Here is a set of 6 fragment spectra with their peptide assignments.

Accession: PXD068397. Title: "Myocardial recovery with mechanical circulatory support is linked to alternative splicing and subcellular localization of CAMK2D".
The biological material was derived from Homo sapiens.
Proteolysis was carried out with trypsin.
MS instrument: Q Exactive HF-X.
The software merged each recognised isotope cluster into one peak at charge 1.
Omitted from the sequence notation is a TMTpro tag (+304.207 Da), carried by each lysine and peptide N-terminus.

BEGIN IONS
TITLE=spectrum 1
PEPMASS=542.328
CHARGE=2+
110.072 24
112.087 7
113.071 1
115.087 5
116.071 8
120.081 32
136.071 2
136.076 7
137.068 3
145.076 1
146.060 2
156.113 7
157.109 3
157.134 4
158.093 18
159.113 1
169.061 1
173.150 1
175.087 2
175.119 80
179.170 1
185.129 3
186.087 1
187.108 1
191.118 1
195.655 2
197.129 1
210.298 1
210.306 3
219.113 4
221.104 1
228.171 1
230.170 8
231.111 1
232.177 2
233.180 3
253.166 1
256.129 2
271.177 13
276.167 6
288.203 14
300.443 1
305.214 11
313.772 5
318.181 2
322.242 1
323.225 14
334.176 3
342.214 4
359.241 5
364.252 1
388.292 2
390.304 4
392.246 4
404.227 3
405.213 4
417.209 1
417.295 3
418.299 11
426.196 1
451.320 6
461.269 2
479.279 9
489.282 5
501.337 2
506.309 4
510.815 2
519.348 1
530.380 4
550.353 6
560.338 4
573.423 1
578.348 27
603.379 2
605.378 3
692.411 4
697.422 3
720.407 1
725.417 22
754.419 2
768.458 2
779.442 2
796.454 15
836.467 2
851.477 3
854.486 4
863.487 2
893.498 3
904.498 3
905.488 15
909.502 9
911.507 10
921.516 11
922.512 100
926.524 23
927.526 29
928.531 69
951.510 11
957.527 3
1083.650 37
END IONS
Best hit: SSVFALR
Estimated confidence: near certain, 98%
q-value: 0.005
From protein: NADH dehydrogenase (ubiquinone) complex I, assembly factor 6 (NDUFAF6, Q330K2)
Order not shown by the fragments: none
Fragment matches: 175.119 y1 | 1083.650 prec | 120.081 F immonium | 578.348 b3 | 725.417 b4 | 158.093 y1-NH3 | 796.454 b5 | 288.203 y2 | 271.177 y2-NH3 | 305.214 whole tag | 479.279 b2 | 112.087 R-NH3 immonium | 550.353 a3 | 489.282 y4-NH3 | 359.241 y3 | 392.246 b1 | 342.214 y3-NH3 | 506.309 y4 | 692.411 y6 | 405.213 internal-SVFA | 560.338 b3-H2O | 697.422 a4 | 605.378 y5 | 157.109 y1-H2O | 334.176 internal-SVF | 461.269 b2-H2O | 768.458 a5 | 318.181 internal-VFA | 364.252 a1

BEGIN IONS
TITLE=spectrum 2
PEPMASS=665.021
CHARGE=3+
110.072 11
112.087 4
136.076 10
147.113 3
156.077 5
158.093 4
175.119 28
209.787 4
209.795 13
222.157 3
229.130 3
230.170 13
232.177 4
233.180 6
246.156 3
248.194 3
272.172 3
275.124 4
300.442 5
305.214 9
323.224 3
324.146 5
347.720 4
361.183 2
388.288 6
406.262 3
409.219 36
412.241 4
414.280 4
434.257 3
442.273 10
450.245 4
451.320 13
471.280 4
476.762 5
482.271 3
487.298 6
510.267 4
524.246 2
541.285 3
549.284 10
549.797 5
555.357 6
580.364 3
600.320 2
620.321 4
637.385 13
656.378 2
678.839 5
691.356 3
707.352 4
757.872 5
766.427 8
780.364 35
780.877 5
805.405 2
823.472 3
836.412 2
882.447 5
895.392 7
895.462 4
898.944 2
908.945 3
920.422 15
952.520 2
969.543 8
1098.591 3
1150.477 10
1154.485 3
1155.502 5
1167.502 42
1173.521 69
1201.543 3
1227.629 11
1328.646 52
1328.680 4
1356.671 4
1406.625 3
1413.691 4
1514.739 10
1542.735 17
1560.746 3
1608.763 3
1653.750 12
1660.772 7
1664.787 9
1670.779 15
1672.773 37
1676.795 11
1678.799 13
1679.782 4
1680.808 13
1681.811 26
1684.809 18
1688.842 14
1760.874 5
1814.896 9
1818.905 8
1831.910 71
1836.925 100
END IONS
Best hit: HLREEEEEGEK
Estimated confidence: very likely, 90%
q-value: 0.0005
From protein: Coiled-coil domain-containing protein 12 (CCDC12, Q8WUD4)
Order not shown by the fragments: R3-E5
Fragment matches: 1542.735 b10 | 451.320 y1 | 637.385 y3 | 110.072 H immonium | 1227.629 b7 | 442.273 b1 | 1514.739 a10 | 305.214 whole tag | 969.543 b5 | 766.427 y4 | 555.357 b2 | 476.762 b5-NH3(2+) | 678.839 b8(2+) | 549.797 b6(2+) | 1413.691 b9 | 1356.671 b8 | 347.720 b3-NH3(2+) | 112.087 R-NH3 immonium | 707.352 b9(2+) | 1328.680 a8 | 895.462 y5 | 412.241 b4-NH3(2+) | 414.280 a1 | 541.285 b6-NH3(2+) | 1098.591 b6 | 823.472 b4-NH3 | 580.364 y2 | 952.520 b5-NH3

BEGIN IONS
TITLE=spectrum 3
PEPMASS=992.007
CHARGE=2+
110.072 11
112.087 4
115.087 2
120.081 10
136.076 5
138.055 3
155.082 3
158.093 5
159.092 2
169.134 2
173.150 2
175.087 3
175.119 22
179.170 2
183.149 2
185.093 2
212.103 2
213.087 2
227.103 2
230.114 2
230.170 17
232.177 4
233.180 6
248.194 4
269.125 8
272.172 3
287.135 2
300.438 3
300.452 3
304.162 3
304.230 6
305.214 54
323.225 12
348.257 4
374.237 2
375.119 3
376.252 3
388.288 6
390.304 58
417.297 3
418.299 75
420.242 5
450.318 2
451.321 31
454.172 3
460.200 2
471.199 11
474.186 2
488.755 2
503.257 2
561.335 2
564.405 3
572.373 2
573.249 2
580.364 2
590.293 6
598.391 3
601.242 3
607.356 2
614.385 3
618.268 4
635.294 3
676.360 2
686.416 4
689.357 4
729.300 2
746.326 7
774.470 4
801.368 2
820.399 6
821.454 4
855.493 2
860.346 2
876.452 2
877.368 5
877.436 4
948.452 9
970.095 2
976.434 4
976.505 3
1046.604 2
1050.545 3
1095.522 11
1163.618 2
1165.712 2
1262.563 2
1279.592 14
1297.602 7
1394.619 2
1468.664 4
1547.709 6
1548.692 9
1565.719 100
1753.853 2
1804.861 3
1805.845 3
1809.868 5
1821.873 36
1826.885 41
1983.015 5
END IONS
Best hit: IPGNW(ox)FQMVSAQER
Estimated confidence: near certain, 99%
From protein: Filamin-C (FLNC, Q14315)
Order not shown by the fragments: A11-Q12
Fragment matches: 1565.719 y13 | 418.299 b1 | 390.304 a1 | 305.214 whole tag | 175.119 y1 | 1279.592 y10-H2O | 1095.522 y9 | 471.199 internal-PGNW(ox) | 120.081 F immonium | 1548.692 y13-NH3 | 948.452 y8 | 269.125 internal-PGN | 1297.602 y10 | 746.326 internal-PGNW(ox)FQ | 590.293 y5 | 820.399 y7 | 1547.709 y13-H2O | 1983.015 prec | 158.093 y1-NH3 | 689.357 y6 | 686.416 b4 | 112.087 R-NH3 immonium | 1468.664 y12 | 618.268 internal-PGNW(ox)F | 155.082 internal-PG | 304.162 y2 | 503.257 y4 | 1394.619 y11-NH3 | 572.373 b3 | 287.135 y2-NH3 | 159.092 W immonium | 1163.618 b7

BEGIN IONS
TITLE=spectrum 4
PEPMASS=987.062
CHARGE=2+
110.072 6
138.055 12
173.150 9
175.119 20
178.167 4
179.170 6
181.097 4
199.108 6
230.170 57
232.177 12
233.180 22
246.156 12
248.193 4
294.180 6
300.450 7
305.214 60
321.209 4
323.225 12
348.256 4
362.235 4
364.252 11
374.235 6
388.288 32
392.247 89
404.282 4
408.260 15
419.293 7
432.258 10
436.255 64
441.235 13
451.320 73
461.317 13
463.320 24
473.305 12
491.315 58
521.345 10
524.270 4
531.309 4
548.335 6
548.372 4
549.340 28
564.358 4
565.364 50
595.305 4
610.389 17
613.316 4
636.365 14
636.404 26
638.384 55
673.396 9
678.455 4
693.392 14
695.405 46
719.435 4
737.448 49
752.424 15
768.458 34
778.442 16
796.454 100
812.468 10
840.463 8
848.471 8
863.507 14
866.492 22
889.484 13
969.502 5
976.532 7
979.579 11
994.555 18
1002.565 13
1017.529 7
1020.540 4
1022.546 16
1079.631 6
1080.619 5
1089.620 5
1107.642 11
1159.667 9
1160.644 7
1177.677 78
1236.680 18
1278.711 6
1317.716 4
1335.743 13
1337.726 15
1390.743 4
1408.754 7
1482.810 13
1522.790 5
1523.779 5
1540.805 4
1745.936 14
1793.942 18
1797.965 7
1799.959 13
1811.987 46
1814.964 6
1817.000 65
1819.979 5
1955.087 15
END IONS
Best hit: SVFGTPTLETANK
Estimated confidence: near certain, 99%
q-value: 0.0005
From protein: E3 SUMO-protein ligase RanBP2 (RANBP2, P49792)
Order not shown by the fragments: none
Fragment matches: 796.454 b5 | 392.247 b1 | 1177.677 y8 | 451.320 y1 | 305.214 whole tag | 491.315 b2 | 638.384 b3 | 565.364 y2 | 737.448 y4 | 695.405 b4 | 768.458 a5 | 636.404 y3 | 463.320 a2 | 866.492 y5 | 1236.680 b9 | 994.555 b7 | 610.389 a3 | 778.442 b5-H2O | 1337.726 b10 | 1482.810 y11 | 1335.743 y10 | 441.235 internal-PTLE | 473.305 b2-H2O | 979.579 y6 | 1107.642 b8 | 364.252 a1 | 1159.667 y8-H2O | 848.471 y5-H2O | 1160.644 y8-NH3 | 1408.754 b11 | 1278.711 y9 | 548.335 y2-NH3 | 199.108 internal-TP | 1089.620 b8-H2O | 1080.619 y7 | 613.316 internal-PTLETA | 181.097 internal-TP-H2O | 719.435 y4-H2O | 1390.743 b11-H2O

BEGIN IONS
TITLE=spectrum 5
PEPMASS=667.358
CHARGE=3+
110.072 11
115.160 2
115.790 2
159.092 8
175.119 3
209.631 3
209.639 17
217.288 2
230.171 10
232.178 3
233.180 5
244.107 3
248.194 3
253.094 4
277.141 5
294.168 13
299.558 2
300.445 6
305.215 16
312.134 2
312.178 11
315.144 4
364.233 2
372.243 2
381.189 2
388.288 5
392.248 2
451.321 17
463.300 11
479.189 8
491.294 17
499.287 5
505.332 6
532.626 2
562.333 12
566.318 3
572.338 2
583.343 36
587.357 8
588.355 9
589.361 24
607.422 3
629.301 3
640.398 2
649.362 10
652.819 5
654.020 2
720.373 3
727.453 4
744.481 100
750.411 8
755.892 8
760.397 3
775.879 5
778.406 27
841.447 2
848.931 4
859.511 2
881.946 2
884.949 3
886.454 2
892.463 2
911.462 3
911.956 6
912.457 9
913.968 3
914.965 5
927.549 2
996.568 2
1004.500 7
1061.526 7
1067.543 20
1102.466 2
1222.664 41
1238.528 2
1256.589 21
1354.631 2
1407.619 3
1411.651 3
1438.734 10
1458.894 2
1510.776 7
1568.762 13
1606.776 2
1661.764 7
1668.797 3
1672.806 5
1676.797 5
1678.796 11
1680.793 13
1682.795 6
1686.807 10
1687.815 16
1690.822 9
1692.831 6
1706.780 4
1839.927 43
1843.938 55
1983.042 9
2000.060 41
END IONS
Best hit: WASEPEHDHRK
Estimated confidence: near certain, 99%
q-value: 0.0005
From protein: Cytochrome c1, heme protein, mitochondrial (CYC1, P08574)
Order not shown by the fragments: P5-E6
Fragment matches: 744.481 y3 | 2000.060 prec | 1222.664 y7 | 778.406 b4 | 1256.589 b8 | 491.294 b1 | 451.321 y1 | 305.215 whole tag | 562.333 b2 | 110.072 H immonium | 463.300 a1 | 1438.734 y9 | 649.362 b3 | 159.092 W immonium | 750.411 a4 | 479.189 internal-PEHD | 1004.500 b6 | 727.453 y3-NH3 | 760.397 b4-H2O | 607.422 y2 | 859.511 y4 | 996.568 y5 | 364.233 y3-NH3(2+)

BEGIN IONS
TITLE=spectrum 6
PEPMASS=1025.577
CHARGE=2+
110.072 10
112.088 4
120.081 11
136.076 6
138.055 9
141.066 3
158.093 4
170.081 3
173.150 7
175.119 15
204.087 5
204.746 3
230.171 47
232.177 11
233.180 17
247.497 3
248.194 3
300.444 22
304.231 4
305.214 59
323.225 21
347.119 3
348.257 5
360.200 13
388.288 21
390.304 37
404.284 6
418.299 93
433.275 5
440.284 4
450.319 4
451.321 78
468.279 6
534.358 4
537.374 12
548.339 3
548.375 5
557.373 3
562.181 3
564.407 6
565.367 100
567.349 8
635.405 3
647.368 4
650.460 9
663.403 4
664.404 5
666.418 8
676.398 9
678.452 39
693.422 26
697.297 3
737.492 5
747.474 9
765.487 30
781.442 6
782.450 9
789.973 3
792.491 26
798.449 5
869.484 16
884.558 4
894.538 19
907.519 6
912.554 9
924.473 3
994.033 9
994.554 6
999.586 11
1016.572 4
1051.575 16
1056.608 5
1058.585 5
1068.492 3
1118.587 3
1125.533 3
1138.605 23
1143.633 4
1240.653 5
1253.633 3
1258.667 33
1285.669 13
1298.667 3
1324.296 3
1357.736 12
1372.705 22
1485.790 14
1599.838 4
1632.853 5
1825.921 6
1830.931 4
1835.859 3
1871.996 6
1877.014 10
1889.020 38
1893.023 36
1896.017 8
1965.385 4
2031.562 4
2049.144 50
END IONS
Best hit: LFLSFSGSDVQNK
Estimated confidence: near certain, 99%
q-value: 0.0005
From protein: Sorting nexin-8 (SNX8, Q9Y5X2)
Order not shown by the fragments: none
Fragment matches: 565.367 b2 | 418.299 b1 | 451.321 y1 | 305.214 whole tag | 678.452 b3 | 390.304 a1 | 1258.667 b9 | 765.487 b4 | 693.422 y3 | 792.491 y4 | 1138.605 y8 | 1372.705 y10 | 894.538 b5-H2O | 1051.575 y7 | 1485.790 b11 | 1285.669 y9 | 1357.736 b10 | 537.374 a2 | 120.081 F immonium | 999.586 b6 | 650.460 a3 | 747.474 b4-H2O | 912.554 b5 | 676.398 y3-NH3 | 907.519 y5 | 994.554 y6 | 737.492 a4 | 1056.608 b7 | 1240.653 b9-H2O | 1632.853 y12 | 1599.838 b12 | 884.558 a5 | 1143.633 b8 | 1016.572 prec-H2O(2+) | 347.119 internal-SGSD | 548.339 y2-NH3